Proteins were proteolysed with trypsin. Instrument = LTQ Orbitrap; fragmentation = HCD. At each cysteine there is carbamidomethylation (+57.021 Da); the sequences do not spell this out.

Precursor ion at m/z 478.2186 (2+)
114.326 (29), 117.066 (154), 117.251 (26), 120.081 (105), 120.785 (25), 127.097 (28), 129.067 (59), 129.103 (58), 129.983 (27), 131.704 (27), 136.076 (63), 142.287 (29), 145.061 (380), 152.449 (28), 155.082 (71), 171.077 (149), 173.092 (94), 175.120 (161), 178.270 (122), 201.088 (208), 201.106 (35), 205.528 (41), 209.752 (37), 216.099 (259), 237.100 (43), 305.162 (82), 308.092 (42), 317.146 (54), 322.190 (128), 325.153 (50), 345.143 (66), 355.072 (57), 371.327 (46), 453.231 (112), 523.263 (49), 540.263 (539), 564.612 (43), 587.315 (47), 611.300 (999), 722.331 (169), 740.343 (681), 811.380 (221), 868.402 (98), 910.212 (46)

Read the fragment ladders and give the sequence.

The neutral mass is 954.423 Da for the 2+ precursor at m/z 478.2186.

With water plus a proton (19.018) as the starting point, the y ladder from the C-terminus reads:
y1 175.120: +156.102 = R
y2 322.190: +147.070 = F
y3 453.231: +131.041 = M
y4 540.263: +87.032 = S
y5 611.300: +71.037 = A
y6 740.343: +129.043 = E
y7 811.380: +71.037 = A
y8 868.402: +57.022 = G
From the last y ion to the intact peptide (MH+): 87.03 = S

b-ion ladder, read starting at the N-terminus, from a single proton (1.007):
b2 145.061: +144.054 = tentatively G + S, order unknown
b3 216.099: +71.038 = A
b4 345.143: +129.044 = E

The peptide comes out as SGAEASMFR, calculated mass 954.423 Da.

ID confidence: almost certain
Fragment matches:
a2: 117.066
imm. F: 120.081
internal GA: 129.067
b2: 145.061
internal AE-CO: 173.092
y1: 175.120
internal AE: 201.088
b3: 216.099
y2-NH3: 305.162
a4: 317.146
y2: 322.190
b4: 345.143
y3: 453.231
y4: 540.263
y5: 611.300
y6-H2O: 722.331
y6: 740.343
y7: 811.380
y8: 868.402